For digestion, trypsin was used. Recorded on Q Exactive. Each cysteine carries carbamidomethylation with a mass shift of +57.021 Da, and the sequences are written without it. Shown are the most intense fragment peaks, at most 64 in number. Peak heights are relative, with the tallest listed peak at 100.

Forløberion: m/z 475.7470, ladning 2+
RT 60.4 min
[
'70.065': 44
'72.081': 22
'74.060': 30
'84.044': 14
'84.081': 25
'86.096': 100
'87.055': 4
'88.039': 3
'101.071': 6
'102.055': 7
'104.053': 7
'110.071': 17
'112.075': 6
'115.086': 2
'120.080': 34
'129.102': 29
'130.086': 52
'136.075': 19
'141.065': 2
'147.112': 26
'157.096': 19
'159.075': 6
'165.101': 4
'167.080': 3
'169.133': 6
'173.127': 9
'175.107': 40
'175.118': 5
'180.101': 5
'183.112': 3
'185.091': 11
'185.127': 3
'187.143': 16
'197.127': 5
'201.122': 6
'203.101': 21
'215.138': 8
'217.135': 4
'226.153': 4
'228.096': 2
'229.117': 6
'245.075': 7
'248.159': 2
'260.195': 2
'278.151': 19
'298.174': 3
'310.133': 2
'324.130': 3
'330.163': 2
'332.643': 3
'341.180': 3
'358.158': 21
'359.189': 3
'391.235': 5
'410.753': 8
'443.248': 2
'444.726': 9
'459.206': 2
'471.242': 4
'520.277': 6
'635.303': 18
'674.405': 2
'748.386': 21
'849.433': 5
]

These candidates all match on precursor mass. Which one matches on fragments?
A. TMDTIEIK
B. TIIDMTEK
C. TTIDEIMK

C = TTIDEIMK. The counts of b and y ions that match are 3 for A, 4 for B and 8 for C.

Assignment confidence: near certain
Fragment annotation:
147.11  y1
278.15  y2
391.24  y3
520.28  y4
635.30  y5
748.39  y6
849.43  y7
203.10  b2
129.10  y1-H2O
130.09  y1-NH3
185.09  b2-H2O
298.17  b3-H2O
74.06  a1
175.11  a2
187.14  int. TI-CO
197.13  int. TI-H2O
201.12  int. ID-CO
215.14  int. TI
229.12  int. ID
245.08  int. DE
330.16  int. TID
358.16  int. IDE
459.21  int. TIDE
471.24  int. IDEI
84.04  imm E-H2O
84.08  imm K-NH3
86.10  imm L/I
88.04  imm D
102.06  imm E
104.05  imm M